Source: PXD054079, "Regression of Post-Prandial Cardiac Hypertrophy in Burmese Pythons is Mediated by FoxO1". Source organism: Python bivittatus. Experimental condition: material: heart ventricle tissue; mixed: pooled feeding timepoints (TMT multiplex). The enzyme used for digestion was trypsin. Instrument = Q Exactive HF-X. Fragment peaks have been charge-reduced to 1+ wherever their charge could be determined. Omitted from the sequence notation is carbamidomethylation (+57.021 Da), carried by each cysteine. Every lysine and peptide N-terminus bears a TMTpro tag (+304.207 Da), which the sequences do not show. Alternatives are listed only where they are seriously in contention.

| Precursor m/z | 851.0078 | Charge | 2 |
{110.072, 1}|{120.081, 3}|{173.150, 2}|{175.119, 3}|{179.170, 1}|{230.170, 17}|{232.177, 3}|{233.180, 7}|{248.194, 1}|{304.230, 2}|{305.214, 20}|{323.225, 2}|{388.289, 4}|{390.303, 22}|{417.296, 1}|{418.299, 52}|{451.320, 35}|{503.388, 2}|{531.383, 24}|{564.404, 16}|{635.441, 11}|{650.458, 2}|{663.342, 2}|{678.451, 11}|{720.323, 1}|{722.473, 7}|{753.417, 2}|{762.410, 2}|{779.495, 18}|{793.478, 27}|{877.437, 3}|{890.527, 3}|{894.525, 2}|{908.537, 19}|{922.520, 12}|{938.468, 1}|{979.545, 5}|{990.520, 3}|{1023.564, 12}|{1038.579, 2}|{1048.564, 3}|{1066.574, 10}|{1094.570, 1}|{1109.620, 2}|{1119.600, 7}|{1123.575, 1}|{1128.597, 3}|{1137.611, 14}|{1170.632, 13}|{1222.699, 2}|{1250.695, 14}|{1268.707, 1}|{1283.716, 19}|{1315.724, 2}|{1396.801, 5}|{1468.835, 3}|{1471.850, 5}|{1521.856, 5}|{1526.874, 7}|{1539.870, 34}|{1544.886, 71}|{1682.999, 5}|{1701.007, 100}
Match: ILFDEGSALK (0.99)
PTMs: only the fixed ones | Formula: C66[13C]14H131N13[15N]4O22 | Theoretical neutral mass: 1700.0006 Da | Precursor mass error: +0.3 ppm | Cleavages seen: 9 of 9 | Measured neutral mass: 1700.001 Da
Annotated peaks:
120.081,F immonium
305.214,intact tag
390.303,a1
418.299,b1
451.320,y1
503.388,a2
531.383,b2
564.404,y2
635.441,y3
650.458,a3
678.451,b3
722.473,y4
779.495,y5
793.478,b4
890.527,y6-H2O
894.525,a5
908.537,y6
922.520,b5
979.545,b6
1023.564,y7
1038.579,a7
1048.564,b7-H2O
1066.574,b7
1109.620,a8
1119.600,b8-H2O
1137.611,b8
1170.632,y8
1222.699,a9
1250.695,b9
1283.716,y9
1701.007,precursor